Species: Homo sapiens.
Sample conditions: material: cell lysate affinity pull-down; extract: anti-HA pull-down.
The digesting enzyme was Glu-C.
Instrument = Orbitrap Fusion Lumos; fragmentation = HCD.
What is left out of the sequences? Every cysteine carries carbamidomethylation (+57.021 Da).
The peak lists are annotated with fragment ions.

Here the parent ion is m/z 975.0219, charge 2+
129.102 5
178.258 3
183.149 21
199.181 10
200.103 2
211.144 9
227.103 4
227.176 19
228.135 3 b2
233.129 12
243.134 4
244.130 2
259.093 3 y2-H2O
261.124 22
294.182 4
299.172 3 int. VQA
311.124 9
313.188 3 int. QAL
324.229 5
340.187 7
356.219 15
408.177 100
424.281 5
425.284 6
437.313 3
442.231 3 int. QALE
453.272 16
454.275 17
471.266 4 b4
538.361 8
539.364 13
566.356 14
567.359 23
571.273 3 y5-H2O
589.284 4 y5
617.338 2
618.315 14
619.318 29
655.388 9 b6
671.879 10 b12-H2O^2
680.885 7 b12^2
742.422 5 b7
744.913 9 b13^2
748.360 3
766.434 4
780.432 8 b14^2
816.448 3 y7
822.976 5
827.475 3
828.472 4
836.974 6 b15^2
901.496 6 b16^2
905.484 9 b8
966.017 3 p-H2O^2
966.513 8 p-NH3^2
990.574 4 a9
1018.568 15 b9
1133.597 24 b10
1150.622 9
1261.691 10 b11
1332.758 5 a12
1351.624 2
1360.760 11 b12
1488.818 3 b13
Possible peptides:
1. LNSRLASYLDKVQALEE, probability 0.99
Mods: none
Chemical formula: C85H141N23O29
Precursor mass error: +1.4 ppm
Cleavages seen: 13 of 16
Species: Homo sapiens
Observed mass: 1948.029 Da